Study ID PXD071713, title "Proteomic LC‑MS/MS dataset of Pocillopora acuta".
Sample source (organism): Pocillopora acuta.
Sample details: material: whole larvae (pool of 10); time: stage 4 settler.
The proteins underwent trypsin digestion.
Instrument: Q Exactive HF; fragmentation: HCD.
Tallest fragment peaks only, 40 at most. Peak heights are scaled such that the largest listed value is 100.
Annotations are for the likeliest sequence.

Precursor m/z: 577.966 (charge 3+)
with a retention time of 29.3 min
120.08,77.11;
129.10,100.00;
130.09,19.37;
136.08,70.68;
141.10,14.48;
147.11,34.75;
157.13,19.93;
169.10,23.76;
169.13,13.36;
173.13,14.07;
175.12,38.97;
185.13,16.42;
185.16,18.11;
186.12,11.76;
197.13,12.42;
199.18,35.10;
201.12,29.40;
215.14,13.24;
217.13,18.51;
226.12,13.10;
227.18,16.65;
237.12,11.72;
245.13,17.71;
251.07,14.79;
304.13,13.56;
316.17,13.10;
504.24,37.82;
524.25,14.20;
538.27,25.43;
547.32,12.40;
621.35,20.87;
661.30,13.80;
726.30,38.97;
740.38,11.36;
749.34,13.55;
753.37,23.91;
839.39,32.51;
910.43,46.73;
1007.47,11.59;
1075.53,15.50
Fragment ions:
- y1, 175.12
- y6, 749.34
- y9, 1075.53
- y9^2+, 538.27
- y11^2+, 661.30
- y13^2+, 753.37
- b2, 227.18
- a2, 199.18
Best match: LLAIMDPTKSETEQR
Assignment confidence: 90%
Theoretical neutral mass: 1730.8873 Da
Share of listed intensity explained: 18%
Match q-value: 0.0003
From protein: Peroxidase (pdam_00000345, A0A3M6UJ75)
Position in protein: 238-252
Observed mass: 1730.876 Da
Order not fixed by the main ion series: A3-I4, M5-D6, P7-K9, S10-Q14